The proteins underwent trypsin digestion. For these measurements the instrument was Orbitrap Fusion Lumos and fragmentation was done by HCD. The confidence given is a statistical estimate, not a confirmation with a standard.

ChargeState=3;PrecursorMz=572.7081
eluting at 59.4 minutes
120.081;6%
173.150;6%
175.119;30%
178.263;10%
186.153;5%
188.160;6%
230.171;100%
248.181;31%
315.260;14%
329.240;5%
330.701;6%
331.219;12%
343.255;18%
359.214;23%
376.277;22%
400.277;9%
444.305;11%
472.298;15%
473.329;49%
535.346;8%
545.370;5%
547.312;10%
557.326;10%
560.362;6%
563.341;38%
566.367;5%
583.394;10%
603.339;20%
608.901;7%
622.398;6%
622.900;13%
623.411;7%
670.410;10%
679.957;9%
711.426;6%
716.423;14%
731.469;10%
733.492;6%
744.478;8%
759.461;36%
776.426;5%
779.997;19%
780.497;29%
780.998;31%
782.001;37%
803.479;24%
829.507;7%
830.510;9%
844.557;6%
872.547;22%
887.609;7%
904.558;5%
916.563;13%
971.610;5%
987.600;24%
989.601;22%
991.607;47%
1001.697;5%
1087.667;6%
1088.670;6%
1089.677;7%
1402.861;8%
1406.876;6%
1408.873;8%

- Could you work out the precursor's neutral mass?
  Take the m/z, subtract 1.00728, multiply what remains by 3, and you get 1715.102 Da.

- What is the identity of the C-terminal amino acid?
  Lysine [K].

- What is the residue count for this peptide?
  The peptide is 9 residues long.

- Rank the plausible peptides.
  [TMT6plex]-ELMLLGK[TMT6plex]PK[TMT6plex] [0.99]

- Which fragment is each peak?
  230.171,whole tag
331.219,a1
359.214,b1
376.277,y1
444.305,y4 2+
472.298,b2
473.329,y2
603.339,b3
622.398,b7 2+
716.423,b4
829.507,b5
887.609,y4

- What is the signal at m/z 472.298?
  The peak at m/z 472.298 belongs to b2, i.e. the first 2 residues (EL), charge 1+.

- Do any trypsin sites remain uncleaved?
  No site was missed.